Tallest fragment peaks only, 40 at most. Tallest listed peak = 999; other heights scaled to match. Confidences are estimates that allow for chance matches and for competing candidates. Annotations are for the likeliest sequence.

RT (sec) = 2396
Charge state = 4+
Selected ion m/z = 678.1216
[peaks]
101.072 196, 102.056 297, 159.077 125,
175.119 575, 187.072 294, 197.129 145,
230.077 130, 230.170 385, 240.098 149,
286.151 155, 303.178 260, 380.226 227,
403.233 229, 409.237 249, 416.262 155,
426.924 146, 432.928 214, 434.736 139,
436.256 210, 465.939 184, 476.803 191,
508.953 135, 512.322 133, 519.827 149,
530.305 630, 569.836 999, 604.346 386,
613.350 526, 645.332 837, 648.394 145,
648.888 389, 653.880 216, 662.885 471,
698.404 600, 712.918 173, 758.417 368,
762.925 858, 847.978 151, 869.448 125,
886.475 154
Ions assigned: {"Imm-Q": 101.072, "Imm-E": 102.056, "AD-CO internal": 159.077, "y1": 175.119, "AD internal": 187.072, "DN internal": 230.077, "whole tag": 230.170, "y2-NH3": 286.151, "y2": 303.178, "b5+++": 380.226, "b6+++": 409.237, "y3": 416.262, "y7-H2O++": 434.736, "b8+++": 465.939, "b3++": 476.803, "b9+++": 508.953, "b4++": 512.322, "y4": 530.305, "b5++": 569.836, "b6-H2O++": 604.346, "b6++": 613.350, "y5": 645.332, "b7-H2O++": 653.880, "b7++": 662.885, "b8++": 698.404, "y6": 758.417, "b9++": 762.925, "b11++": 847.978, "y7-NH3": 869.448, "y7": 886.475}
Assignment: [+229.1629]-K[+100.0160]K[+229.1629]HADSVAELGEQIDNLQR [0.85]; alternatively something else [0.15]
Precursor mass error: +2.7 ppm | Matched intensity: 84% | Bond coverage: 15 of 18 | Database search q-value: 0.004 | Measured neutral mass: 2708.457 Da

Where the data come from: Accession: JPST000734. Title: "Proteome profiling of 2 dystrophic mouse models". Origin (species): Mus musculus. Sample details: strain: C57BL/6 background; material: tibialis anterior muscle; health: mixed: healthy and Duchenne muscular dystrophy models; multiplexed genotypes: wild type, mdx, mdx52 (3 mice each); fraction: IEF fraction 47. Cleaved with trypsin. Peptides were fragmented with HCD and the spectra were recorded on Q Exactive.